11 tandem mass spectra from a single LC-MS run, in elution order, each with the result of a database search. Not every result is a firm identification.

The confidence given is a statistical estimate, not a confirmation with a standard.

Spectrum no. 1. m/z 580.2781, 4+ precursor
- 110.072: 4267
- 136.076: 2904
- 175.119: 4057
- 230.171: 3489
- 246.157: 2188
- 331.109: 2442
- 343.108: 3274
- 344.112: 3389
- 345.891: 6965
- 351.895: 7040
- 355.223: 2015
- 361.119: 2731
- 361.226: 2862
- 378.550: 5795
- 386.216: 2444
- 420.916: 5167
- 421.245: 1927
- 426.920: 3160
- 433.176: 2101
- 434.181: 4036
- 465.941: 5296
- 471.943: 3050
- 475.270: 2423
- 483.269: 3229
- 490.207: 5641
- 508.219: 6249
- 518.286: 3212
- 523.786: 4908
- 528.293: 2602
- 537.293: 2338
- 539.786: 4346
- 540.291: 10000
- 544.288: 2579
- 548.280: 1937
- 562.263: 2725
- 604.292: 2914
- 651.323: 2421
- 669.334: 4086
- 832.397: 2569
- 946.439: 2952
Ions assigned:
175.12 y1
246.16 y2
604.29 y6
361.23 b6(3+)
386.22 y4-CH4SO
483.27 y5-CH4SO
540.29 y6-CH4SO
669.33 y7-CH4SO
110.07 immonium H
136.08 immonium Y
230.17 intact tag
Peptide candidates:
#1 [TMT6plex]-RGSK[TMT6plex]GHM[Oxidation]NY[Phospho]EGPGM[Oxidation]AR (0.70)
#2 [TMT6plex]-RGS[Phospho]K[TMT6plex]GHM[Oxidation]NYEGPGM[Oxidation]AR (0.15)
The peaks do not settle the modification site.

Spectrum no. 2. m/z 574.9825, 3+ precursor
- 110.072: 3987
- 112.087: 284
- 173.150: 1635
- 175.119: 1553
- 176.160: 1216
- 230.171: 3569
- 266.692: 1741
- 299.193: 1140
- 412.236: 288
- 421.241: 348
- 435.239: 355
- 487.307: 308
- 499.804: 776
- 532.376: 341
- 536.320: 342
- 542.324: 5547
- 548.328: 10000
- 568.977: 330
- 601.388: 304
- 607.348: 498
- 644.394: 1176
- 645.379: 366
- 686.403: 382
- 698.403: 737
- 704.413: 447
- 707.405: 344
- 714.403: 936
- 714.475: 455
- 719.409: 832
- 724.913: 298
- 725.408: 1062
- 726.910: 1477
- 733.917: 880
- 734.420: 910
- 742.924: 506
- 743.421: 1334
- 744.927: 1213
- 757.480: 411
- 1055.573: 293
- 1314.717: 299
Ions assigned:
175.12 y1
532.38 y2
266.69 y2(2+)
499.80 y6(2+)
607.35 y8(2+)
644.39 y3-NH3
757.48 y4-NH3
714.40 b5-H3PO4
542.32 precursor-H3PO4(3+)
568.98 precursor-H2O(3+)
110.07 immonium H
112.09 immonium R-NH3
230.17 intact tag
Peptide candidates:
#1 [TMT6plex]-S[Phospho]LTNSHLEK[TMT6plex]R (0.90)
#2 [TMT6plex]-SLTNS[Phospho]HLEK[TMT6plex]R (0.10)
The peaks do not settle the modification site.
Calculated mass: 1721.9231 Da

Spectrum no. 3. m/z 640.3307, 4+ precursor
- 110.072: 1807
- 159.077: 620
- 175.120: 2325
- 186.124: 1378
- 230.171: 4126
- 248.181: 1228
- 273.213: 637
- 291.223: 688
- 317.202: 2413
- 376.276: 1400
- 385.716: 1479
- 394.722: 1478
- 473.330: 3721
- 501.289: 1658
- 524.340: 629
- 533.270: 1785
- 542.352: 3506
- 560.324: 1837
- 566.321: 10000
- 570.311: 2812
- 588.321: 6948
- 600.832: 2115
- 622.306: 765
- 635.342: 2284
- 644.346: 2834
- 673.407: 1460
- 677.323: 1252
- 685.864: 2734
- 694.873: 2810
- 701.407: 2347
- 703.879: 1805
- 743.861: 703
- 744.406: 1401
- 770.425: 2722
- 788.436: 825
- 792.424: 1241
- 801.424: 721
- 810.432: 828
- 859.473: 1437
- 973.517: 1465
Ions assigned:
175.12 y1
533.27 y5
677.32 y7
566.32 y9(2+)
743.86 y12(2+)
317.20 b1
501.29 b3
588.32 b4
701.41 b5
788.44 b6
859.47 b7
973.52 b8
600.83 y10-H3PO4(2+)
644.35 y11-H3PO4(2+)
694.87 y12-H3PO4(2+)
744.41 y13-H3PO4(2+)
801.42 y14-H3PO4(2+)
570.31 b4-H2O
770.43 b6-H2O
560.32 a4
673.41 a5
159.08 internal SA
230.17 intact tag
Peptide candidates:
#1 [TMT6plex]-SPSSLSANVTSS[Phospho]PK[TMT6plex]GSPSSSR (0.95)
Calculated mass: 2557.2791 Da

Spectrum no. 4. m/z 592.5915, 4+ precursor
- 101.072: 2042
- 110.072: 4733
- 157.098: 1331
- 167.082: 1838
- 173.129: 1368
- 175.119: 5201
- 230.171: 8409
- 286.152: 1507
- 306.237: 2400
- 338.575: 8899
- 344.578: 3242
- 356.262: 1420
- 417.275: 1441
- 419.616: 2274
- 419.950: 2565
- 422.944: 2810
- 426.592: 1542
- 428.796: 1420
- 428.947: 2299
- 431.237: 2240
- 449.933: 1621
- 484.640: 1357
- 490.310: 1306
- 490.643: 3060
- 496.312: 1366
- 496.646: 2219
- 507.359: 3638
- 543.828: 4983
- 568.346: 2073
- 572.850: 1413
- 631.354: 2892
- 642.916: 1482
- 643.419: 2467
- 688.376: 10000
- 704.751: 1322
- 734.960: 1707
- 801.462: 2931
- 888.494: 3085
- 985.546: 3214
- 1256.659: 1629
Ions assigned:
175.12 y1
431.24 y3
631.35 y5
688.38 y6
801.46 y7
888.49 y8
985.55 y9
1256.66 y12
286.15 y2-NH3
507.36 b3-H3PO4(2+)
642.92 b6-H3PO4(2+)
734.96 b8-H3PO4(2+)
101.07 immonium Q
230.17 intact tag
Peptide candidates:
#1 [TMT6plex]-K[TMT6plex]K[TMT6plex]S[Phospho]PSSPSLGSLQQR (0.98)
Calculated mass: 2366.3291 Da

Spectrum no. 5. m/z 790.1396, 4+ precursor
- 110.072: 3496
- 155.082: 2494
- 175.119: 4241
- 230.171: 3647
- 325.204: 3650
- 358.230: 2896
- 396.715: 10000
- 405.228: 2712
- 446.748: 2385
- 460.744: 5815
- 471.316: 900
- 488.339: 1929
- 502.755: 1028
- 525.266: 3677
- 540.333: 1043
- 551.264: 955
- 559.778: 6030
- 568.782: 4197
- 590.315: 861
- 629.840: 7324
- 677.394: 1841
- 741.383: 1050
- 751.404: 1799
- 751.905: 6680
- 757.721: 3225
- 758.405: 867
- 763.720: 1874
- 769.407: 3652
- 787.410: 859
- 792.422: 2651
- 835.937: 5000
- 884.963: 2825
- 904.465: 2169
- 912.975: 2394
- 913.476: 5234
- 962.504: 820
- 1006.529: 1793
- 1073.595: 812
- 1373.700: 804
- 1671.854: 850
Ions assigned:
175.12 y1
1073.60 y7
629.84 y9(2+)
1373.70 y10
787.41 y12(2+)
835.94 y13(2+)
912.98 y15(2+)
962.50 y16(2+)
358.23 b1
471.32 b2
904.47 y15-NH3(2+)
540.33 b3-H3PO4
677.39 b4-H3PO4
792.42 b5-H3PO4
396.72 b5-H3PO4(2+)
460.74 b6-H3PO4(2+)
568.78 b8-H3PO4(2+)
155.08 internal GP
110.07 immonium H
230.17 intact tag
Peptide candidates:
#1 [TMT6plex]-QLS[Phospho]HDQESVGPPSLDGQHSSK[TMT6plex]TER (0.99)
Calculated mass: 3156.5243 Da

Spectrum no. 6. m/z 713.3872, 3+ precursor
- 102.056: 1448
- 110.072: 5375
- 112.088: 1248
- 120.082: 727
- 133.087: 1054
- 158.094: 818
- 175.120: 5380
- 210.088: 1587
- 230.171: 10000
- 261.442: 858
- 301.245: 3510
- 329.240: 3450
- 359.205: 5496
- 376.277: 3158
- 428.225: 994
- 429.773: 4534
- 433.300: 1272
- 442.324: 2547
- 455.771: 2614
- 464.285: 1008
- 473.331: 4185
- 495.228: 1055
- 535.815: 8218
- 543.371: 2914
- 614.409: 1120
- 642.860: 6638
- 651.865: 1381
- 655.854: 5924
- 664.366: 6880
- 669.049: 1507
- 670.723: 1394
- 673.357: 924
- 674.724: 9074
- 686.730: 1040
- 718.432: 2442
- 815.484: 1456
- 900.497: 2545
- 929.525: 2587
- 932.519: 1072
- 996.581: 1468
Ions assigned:
175.12 y1
429.77 y6(2+)
329.24 b1
442.32 b2
543.37 b3
614.41 b4
815.48 b6
929.53 b7
158.09 y1-NH3
464.29 y7-H3PO4(2+)
301.25 a1
112.09 immonium R-NH3
230.17 intact tag
Peptide candidates:
#1 [TMT6plex]-VLTANSNPSS[Phospho]PSAAK[TMT6plex]R (0.80)
#2 [TMT6plex]-VLTANSNPSSPS[Phospho]AAK[TMT6plex]R (0.10)
#3 [TMT6plex]-VLTANSNPS[Phospho]SPSAAK[TMT6plex]R (0.10)
The peaks do not settle the modification site.

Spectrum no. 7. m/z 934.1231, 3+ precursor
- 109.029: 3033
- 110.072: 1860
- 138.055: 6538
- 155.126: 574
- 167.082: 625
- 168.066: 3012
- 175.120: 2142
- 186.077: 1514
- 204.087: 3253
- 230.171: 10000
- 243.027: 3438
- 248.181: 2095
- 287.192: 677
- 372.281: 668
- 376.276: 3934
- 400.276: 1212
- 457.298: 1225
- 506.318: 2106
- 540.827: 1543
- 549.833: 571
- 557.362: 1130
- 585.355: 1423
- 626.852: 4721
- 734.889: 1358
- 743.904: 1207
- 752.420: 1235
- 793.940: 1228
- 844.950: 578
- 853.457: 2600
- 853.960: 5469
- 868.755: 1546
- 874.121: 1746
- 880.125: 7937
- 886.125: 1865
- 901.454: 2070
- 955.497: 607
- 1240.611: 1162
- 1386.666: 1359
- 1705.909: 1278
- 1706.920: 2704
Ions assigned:
376.28 y1
506.32 y4(2+)
287.19 b1
400.28 b2
457.30 b3
585.36 b4
540.83 y5-H3PO4(2+)
626.85 y7-H3PO4(2+)
734.89 y9-H3PO4(2+)
1386.67 b12-CH4SO
372.28 a2
557.36 a4
901.45 precursor-H3PO4(3+)
230.17 intact tag
Peptide candidates:
#1 [TMT6plex]-GLGQM[Oxidation]TTNADTDGDS[Phospho]YK[TMT6plex]DK[TMT6plex] (0.70)
#2 [TMT6plex]-GLGQM[Oxidation]T[Phospho]TNADTDGDSYK[TMT6plex]DK[TMT6plex] (0.10)
#3 [TMT6plex]-GLGQM[Oxidation]TTNADT[Phospho]DGDSYK[TMT6plex]DK[TMT6plex] (0.10)
The peaks do not settle the modification site.

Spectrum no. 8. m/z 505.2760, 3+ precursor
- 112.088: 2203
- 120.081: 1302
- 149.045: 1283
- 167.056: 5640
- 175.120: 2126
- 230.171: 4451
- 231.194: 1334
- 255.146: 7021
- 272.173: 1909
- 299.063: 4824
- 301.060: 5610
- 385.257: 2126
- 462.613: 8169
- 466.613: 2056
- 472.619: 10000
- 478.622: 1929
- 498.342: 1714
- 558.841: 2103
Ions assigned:
175.12 y1
272.17 y2
385.26 y3
498.34 y4
255.15 y2-NH3
472.62 precursor-H3PO4(3+)
112.09 immonium R-NH3
120.08 immonium F
230.17 intact tag
Peptide candidates:
#1 [TMT6plex]-T[Phospho]SSFRQILPR (0.35)
#2 [TMT6plex]-TS[Phospho]SFRQILPR (0.30)
#3 [TMT6plex]-TSS[Phospho]FRQILPR (0.20)
The peaks do not settle the modification site.

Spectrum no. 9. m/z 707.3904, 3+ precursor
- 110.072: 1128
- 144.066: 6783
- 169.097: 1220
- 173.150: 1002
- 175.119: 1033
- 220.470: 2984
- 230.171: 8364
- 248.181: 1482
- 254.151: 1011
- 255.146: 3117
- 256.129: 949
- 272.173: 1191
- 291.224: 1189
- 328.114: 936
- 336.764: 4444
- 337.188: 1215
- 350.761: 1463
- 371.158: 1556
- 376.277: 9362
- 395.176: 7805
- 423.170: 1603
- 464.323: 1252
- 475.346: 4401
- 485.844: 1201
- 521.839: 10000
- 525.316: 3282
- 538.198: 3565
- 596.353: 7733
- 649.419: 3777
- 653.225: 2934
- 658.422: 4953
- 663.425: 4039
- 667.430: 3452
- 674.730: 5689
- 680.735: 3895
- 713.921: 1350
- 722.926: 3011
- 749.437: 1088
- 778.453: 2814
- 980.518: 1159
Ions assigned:
175.12 y1
272.17 y2
525.32 y5
596.35 y6
350.76 b2(2+)
464.32 b4(2+)
521.84 b5(2+)
255.15 y2-NH3
980.52 y10-H3PO4
713.92 b9-H3PO4(2+)
749.44 b10-H3PO4(2+)
674.73 precursor-H3PO4(3+)
254.15 internal PGV
230.17 intact tag
Peptide candidates:
#1 [TMT6plex]-K[TMT6plex]ILNDLSS[Phospho]DAPGVPR (0.50)
#2 [TMT6plex]-K[TMT6plex]ILNDLS[Phospho]SDAPGVPR (0.50)
The peaks do not settle the modification site.

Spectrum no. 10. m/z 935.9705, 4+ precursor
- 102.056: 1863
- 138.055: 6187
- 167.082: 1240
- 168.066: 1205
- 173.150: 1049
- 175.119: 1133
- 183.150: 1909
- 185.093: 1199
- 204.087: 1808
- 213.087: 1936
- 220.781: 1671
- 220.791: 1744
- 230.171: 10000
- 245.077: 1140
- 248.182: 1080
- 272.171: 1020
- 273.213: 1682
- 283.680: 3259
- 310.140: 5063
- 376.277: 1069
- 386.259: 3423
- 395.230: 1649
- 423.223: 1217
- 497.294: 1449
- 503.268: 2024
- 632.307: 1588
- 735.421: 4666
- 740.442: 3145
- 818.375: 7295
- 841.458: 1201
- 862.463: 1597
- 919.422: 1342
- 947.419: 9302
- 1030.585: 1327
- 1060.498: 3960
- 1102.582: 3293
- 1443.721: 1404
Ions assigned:
175.12 y1
272.17 y2
740.44 y7
1443.72 y14
503.27 b3
632.31 b4
818.38 b6
947.42 b7
1060.50 b8
919.42 a7
310.14 internal PPD
423.22 internal LPPD
102.06 immonium E
230.17 intact tag
Peptide candidates:
#1 [TMT6plex]-SADEADELPPDLPK[TMT6plex]PPS[Phospho]PTSSSEDAGLVQPR (0.75)
#2 [TMT6plex]-SADEADELPPDLPK[TMT6plex]PPSPTSSS[Phospho]EDAGLVQPR (0.05)
The peaks do not settle the modification site.

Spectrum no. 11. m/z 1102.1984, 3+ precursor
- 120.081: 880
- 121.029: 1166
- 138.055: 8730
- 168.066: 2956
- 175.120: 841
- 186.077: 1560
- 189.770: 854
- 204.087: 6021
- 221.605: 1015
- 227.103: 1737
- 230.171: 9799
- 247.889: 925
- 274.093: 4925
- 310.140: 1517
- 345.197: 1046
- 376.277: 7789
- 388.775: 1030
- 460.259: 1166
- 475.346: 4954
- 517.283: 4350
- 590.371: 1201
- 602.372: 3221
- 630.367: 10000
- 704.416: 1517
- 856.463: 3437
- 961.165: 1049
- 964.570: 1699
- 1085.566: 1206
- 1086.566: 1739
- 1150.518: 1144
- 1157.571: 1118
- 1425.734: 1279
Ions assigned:
376.28 y1
475.35 y2
590.37 y3
704.42 y4
964.57 y6
460.26 b2
517.28 b3
630.37 b4
856.46 b6
1085.57 b8
1425.73 b12-H3PO4
602.37 a4
227.10 internal PE
120.08 immonium F
230.17 intact tag
Peptide candidates:
#1 [TMT6plex]-ETGLPETQLSGT[Phospho]PDTC[Carbamidomethyl]QSEFLNDVK[TMT6plex] (0.35)
#2 [TMT6plex]-ETGLPETQLSGTPDTC[Carbamidomethyl]QS[Phospho]EFLNDVK[TMT6plex] (0.25)
#3 [TMT6plex]-ETGLPETQLS[Phospho]GTPDTC[Carbamidomethyl]QSEFLNDVK[TMT6plex] (0.20)
#4 [TMT6plex]-ETGLPETQLSGTPDT[Phospho]C[Carbamidomethyl]QSEFLNDVK[TMT6plex] (0.10)
The peaks do not settle the modification site.

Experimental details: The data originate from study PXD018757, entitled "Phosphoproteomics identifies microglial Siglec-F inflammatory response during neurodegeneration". The sample was taken from Mus musculus. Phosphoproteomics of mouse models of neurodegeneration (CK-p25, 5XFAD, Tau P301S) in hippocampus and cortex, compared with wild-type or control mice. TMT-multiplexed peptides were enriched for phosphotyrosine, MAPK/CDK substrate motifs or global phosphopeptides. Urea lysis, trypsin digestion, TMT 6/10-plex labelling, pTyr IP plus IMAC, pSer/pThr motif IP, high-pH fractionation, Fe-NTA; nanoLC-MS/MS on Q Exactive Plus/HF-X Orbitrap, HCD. Experimental condition: method: TMT labelled, phosphopeptide enrichment, LC-MS/MS. Enzyme used for proteolysis: trypsin. Ions fragmented via HCD.